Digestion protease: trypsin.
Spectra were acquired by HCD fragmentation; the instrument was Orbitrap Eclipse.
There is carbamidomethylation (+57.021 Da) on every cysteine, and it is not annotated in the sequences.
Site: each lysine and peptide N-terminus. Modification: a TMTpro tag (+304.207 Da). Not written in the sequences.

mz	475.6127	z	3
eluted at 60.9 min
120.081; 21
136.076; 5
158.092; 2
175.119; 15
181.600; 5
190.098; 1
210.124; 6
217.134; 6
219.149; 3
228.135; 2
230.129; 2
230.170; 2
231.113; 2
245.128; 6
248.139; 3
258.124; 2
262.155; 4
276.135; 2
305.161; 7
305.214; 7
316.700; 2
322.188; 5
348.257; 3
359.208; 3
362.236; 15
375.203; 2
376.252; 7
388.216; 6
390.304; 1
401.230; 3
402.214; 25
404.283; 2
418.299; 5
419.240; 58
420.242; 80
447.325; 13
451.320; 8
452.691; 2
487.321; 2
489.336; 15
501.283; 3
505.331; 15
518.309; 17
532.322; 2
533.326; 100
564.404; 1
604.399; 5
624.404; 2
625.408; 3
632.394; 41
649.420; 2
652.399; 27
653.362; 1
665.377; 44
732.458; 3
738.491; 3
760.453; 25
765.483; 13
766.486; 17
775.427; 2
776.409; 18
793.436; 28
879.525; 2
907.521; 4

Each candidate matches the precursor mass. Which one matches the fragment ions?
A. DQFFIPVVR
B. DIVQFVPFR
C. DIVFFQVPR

DIVQFVPFR, option B. Matched fragment ions of the b and y series: 2 for A, 12 for B and 5 for C.

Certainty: high
Marked peaks:
m/z 120.081: immonium F
m/z 158.092: y1-NH3
m/z 175.119: y1
m/z 210.124: y3^2
m/z 217.134: int PF-CO
m/z 228.135: int VQ
m/z 245.128: int PF
m/z 248.139: int QF-CO
m/z 276.135: int QF
m/z 305.161: y2-NH3
m/z 305.214: intact tag
m/z 322.188: y2
m/z 375.203: int VQF
m/z 401.230: y3-H2O
m/z 402.214: y3-NH3
m/z 419.240: y3
m/z 420.242: b1
m/z 501.283: y4-NH3
m/z 505.331: a2
m/z 518.309: y4
m/z 533.326: b2
m/z 604.399: a3
m/z 632.394: b3
m/z 665.377: y5
m/z 732.458: a4
m/z 760.453: b4
m/z 776.409: y6-NH3
m/z 793.436: y6
m/z 879.525: a5
m/z 907.521: b5